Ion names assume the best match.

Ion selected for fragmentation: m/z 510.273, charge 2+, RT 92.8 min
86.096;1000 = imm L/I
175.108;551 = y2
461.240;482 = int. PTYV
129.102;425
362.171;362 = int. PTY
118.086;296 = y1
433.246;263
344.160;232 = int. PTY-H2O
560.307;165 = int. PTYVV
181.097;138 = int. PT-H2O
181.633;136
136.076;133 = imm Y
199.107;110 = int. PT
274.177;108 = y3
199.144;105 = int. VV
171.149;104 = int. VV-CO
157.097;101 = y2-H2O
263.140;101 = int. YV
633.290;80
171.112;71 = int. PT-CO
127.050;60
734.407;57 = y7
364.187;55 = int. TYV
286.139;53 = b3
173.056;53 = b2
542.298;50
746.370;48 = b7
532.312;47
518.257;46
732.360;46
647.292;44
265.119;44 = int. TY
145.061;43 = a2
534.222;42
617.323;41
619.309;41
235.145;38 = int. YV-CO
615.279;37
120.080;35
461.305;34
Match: GDIPTYVVGV [almost certain]
Mods: none
Elemental formula: C47H74N10O15
Explained intensity: 76%
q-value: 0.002

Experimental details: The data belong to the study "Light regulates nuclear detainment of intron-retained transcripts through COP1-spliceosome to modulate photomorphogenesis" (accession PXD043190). The sample was prepared from Arabidopsis thaliana. Conditions of this sample: genotype: DCS1 overexpression (YFP tag); treatment: immunoprecipitation bait DCS1 (YFP tag). For digestion, trypsin was used. Tandem mass spectra were obtained on Orbitrap Fusion by means of HCD fragmentation.